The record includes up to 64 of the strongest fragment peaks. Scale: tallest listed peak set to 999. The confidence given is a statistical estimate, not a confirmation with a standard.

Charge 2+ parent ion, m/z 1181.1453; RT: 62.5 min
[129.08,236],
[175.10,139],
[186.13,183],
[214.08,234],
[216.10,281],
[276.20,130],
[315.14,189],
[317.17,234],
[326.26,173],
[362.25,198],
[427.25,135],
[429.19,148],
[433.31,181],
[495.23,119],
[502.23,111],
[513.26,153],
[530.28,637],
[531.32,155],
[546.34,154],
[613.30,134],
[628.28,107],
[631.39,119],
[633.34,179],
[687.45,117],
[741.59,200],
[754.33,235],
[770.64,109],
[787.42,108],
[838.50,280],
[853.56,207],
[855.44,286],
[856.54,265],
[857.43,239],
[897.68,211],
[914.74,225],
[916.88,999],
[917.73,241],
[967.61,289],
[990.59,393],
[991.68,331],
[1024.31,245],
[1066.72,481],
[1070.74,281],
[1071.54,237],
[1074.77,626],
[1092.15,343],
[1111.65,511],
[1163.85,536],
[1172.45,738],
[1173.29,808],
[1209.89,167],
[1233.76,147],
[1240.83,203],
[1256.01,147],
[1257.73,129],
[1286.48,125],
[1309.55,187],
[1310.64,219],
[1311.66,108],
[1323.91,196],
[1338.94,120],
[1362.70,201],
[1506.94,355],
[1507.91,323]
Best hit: NVTNTPIDPSGKFPFISLASKK - high
Mods: none
Monoisotopic mass: 2360.2740 Da
Precursor error: +0.9 ppm
Bond coverage: 10 of 21
From protein: Signal-induced proliferation-associated 1-like protein 1 (Sipa1l1, Q8C0T5)
Protein positions: 820-841
Taxon: Mus musculus
Measured neutral mass: 2360.276 Da
Order not fixed by the main ion series: N1-V2, P6-D8, P9-F13, P14-I16, S20-K22
Interpreted peaks: 129.08 -> y_1-H2O+ | 186.13 -> a_2+ | 214.08 -> b_2+ | 315.14 -> b_3+ | 362.25 -> y_3+ | 429.19 -> b_4+ | 433.31 -> y_4+ | 502.23 -> a_5+ | 513.26 -> b_5-NH3+ | 530.28 -> b_5+ | 531.32 -> b_5+ iso1 | 546.34 -> y_5+ | 633.34 -> y_6+ | 838.50 -> b_8-NH3+ | 855.44 -> b_8+ | 916.88 -> y_17++ | 990.59 -> y_9+ | 1024.31 -> y_19++ | 1074.77 -> y_20++ | 1172.45 -> precursor-H2O++ | 1506.94 -> y_14+ | 1507.91 -> y_14+ iso1

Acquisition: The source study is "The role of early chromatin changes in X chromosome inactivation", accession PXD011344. Biological source: Mus musculus. Experimental condition: strain: TX1072 female embryonic stem cell line or derived clone; material: embryonic stem cell nuclear extract; extract: anti-FLAG immunoprecipitation, on-bead digest. The peptides come from proteins digested with trypsin. Instrument used: Orbitrap Fusion. Fragmentation used: HCD. Fragment masses are of low resolution, good to about 0.5 m/z.